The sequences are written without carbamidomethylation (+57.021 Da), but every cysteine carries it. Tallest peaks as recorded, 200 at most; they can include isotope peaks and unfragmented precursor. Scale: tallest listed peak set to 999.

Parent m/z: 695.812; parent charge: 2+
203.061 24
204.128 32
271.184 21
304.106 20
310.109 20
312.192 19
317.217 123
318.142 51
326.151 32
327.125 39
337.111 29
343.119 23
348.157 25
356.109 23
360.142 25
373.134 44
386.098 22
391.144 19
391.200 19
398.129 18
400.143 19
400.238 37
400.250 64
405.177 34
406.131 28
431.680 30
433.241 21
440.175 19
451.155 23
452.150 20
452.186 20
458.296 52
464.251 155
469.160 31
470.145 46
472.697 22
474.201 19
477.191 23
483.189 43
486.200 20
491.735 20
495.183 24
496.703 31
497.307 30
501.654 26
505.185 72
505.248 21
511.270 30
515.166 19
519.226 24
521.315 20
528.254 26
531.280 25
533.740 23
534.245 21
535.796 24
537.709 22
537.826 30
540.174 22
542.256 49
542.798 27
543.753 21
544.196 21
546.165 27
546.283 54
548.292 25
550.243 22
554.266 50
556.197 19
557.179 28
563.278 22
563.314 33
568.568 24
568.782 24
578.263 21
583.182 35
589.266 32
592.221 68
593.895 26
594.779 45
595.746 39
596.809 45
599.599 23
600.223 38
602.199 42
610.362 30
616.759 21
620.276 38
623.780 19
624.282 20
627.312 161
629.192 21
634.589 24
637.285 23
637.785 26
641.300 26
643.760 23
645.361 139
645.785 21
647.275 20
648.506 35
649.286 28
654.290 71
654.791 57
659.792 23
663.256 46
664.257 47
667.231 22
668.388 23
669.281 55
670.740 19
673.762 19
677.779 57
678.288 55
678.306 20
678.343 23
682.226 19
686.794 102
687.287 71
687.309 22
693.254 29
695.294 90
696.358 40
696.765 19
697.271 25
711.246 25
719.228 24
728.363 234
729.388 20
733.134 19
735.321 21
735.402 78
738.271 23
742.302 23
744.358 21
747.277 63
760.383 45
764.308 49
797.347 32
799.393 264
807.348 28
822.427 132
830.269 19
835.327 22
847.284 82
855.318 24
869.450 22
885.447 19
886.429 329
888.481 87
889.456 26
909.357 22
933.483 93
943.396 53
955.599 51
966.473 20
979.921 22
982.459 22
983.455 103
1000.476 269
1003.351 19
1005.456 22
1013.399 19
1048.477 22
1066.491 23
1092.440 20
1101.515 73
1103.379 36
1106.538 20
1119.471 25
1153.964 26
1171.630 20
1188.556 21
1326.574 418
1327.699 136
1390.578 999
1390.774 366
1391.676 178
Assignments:
  317.22 y3 +LGK
  464.25 y4 +M(+15.99)
  627.31 y5 +Y
  728.36 y6 +T
  799.39 y7 +A
  886.43 y8 +S
  1000.48 y9 +N
  1101.52 y10 +T
  1188.56 y11 +S
  594.78 y11^2+
  391.14 b4
  505.19 b5 +N
  592.22 b6 +S
  663.26 b7 +A
  764.31 b8 +T
  400.25 y4-CH4SO
  563.31 y5-CH4SO
  735.40 y7-CH4SO
  391.20 y7-H2O^2+
  822.43 y8-CH4SO
  982.46 y9-H2O
  983.46 y9-NH3
  491.74 y9-H2O^2+
  542.26 y10-H2O^2+
  373.13 b4-H2O
  747.28 b8-NH3
  909.36 b9-H2O
  477.19 a5
  686.79 precursor-H2O^2+
  687.29 precursor-NH3^2+
  483.19 int. ATYM(+15.99)
Likeliest peptide: DSSTNSATYM(+15.99)LGK [0.99]
Formula: C56H91N15O24S
Calculated mass: 1389.6082 Da
Intensity explained: 31%
Cleavages seen: 9 of 12
Precursor neutral mass: 1389.609 Da

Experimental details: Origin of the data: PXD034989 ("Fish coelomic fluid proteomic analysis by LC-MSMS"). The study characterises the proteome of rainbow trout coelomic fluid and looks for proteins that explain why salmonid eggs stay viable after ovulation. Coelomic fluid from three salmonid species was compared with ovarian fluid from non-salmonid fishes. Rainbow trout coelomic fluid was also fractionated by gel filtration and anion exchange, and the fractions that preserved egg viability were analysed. Protease for the digest: trypsin. Instrument: timsTOF Pro.